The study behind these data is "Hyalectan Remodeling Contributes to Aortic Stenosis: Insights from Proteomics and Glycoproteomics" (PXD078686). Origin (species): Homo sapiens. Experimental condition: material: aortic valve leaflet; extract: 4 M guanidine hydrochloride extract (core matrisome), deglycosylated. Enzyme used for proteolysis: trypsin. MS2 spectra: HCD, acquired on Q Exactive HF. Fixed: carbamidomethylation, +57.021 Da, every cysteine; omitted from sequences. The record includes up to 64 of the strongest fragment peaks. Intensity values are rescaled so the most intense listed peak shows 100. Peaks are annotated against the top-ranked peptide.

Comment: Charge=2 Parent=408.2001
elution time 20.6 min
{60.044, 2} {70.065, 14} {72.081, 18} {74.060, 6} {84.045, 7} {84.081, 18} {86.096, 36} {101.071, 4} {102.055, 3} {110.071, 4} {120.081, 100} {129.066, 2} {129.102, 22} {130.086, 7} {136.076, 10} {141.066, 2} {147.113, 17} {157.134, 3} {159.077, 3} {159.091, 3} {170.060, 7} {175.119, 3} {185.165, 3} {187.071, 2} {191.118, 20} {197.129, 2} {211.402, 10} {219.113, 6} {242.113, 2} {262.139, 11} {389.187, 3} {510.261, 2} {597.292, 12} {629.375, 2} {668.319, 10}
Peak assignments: 60.04: Imm-S, 74.06: Imm-T, 84.08: Imm-K-NH3, 120.08: Imm-F, 129.10: y1-H2O, 130.09: y1-NH3, 141.07: int(AS-H2O), 147.11: y1, 159.08: int(AS), 191.12: a2, 219.11: b2, 262.14: y2, 389.19: b4-H2O, 510.26: y4, 597.29: y5, 668.32: y6
Ranking:
#1 FASTFDK [0.99]
Modified residues: none
Elemental formula: C38H54N8O12
Calculated mass: 814.3861 Da
Precursor error: -0.6 ppm
Share of listed intensity explained: 65%
Cleavages seen: 5 of 6
From protein: Protein Z-dependent protease inhibitor (SERPINA10, Q9UK55)
Location: 275-281
Observed mass: 814.386 Da
Residues the ladder does not order: T4-F5